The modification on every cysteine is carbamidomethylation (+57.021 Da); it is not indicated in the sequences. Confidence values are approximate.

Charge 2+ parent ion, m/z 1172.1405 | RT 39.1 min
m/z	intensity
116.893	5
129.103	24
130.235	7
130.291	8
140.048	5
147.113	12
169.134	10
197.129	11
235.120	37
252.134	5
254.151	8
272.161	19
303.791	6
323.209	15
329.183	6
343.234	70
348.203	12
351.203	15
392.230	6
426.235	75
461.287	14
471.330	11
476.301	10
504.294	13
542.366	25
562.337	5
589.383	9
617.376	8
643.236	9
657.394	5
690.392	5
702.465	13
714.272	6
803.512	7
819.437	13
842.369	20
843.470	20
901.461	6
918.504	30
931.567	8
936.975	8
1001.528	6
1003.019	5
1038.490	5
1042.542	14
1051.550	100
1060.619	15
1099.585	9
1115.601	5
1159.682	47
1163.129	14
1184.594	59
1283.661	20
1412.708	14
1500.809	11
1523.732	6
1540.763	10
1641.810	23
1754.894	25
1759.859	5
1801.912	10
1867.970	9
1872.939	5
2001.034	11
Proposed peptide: LKPHLLTQEVPEDWDAKPVK, 99%
Theoretical neutral mass: 2342.2634 Da
Mass error: +1.3 ppm
Bond coverage: 16 of 19
Protein match: Protein disulfide-isomerase (LOC116295368, A0A6P8I2E5)
Fragment assignments: y1 +K (147.11); y3 +PV (343.23); y4 +K (471.33); y5 +A (542.37); y6 +D (657.39); y7 +W (843.47); y10 +PED (1184.59); y11 +V (1283.66); y12 +E (1412.71); y13 +Q (1540.76); y14 +T (1641.81); y15 +L (1754.89); y16 +L (1867.97); y17++ +H (1003.02); y18++ +P (1051.55); y19++ +K (1115.60); b4 (476.30); b5 +L (589.38); b6 +L (702.47); b7 +T (803.51); b8 +Q (931.57); b9 +E (1060.62); b10 +V (1159.68); b13 +PED (1500.81); b15 +WD (1801.91); b15++ (901.46); b16 +A (1872.94); b16++ (936.98); b17 +K (2001.03); y1-H2O (129.10); y13-NH3 (1523.73); y18-H2O++ (1042.54); prec-H2O++ (1163.13); internal VP-CO (169.13); internal VP (197.13); internal PH (235.12); internal PHL (348.20); internal PHLL (461.29); internal PHLLT (562.34); internal PEDWD (643.24); internal PHLLTQ (690.39); internal PEDWDA (714.27)

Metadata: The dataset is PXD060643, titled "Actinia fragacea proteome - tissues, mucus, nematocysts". The sample derives from Actinia fragacea. Digestion enzyme: trypsin. Instrument: Q Exactive HF, HCD.